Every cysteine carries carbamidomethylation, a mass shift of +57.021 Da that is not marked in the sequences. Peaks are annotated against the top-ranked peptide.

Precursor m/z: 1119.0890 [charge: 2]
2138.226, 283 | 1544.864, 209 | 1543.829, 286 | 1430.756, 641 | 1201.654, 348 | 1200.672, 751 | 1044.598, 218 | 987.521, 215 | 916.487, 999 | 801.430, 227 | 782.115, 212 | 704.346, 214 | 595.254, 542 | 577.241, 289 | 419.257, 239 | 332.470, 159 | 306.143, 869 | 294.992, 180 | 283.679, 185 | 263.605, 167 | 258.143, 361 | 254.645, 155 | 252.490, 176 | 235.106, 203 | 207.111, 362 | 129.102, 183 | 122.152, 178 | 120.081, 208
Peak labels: y8 (916.487) | y9 (1044.598) | y11 (1200.672) | y13 (1430.756) | y14 (1543.829) | b2 (235.106) | b3 (306.143) | b6 (595.254) | y1-18 (129.102) | y2-18 (258.143) | y7-18 (801.430) | b6-18 (577.241) | a2 (207.111) | immonium F (120.081)
Putative peptide: SFAMSAVITEGVKPTLSELEK
Posterior probability: 90%
Formula: C99H165N23O33S | Share of listed intensity explained: 68% | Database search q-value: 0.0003 | Order not fixed by the main ion series: S1-F2, M4-A6, T9-E10, G11-V12, P14-K21

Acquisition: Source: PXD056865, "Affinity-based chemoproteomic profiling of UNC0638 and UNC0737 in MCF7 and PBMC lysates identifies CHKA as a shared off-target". Source organism: Homo sapiens. Affinity-based chemoproteomics was used to find protein targets of the G9a/GLP inhibitor UNC0638 and its inactive control UNC0737. A biotinylated UNC0638 analogue on streptavidin beads enriched binders from MCF7 or PBMC lysates pre-incubated with DMSO, UNC0638 or UNC0737 as competitors. Experimental condition: strain: peripheral blood mononuclear cells; material: whole cell lysate; extract: affinity pull-down on immobilised UNC0965 (biotinylated UNC0638). Proteins were digested with trypsin. The experiment used Q Exactive as its mass spectrometer. Peaks come from MaxQuant's processed lists, in which most multiply charged fragments are given as 1+.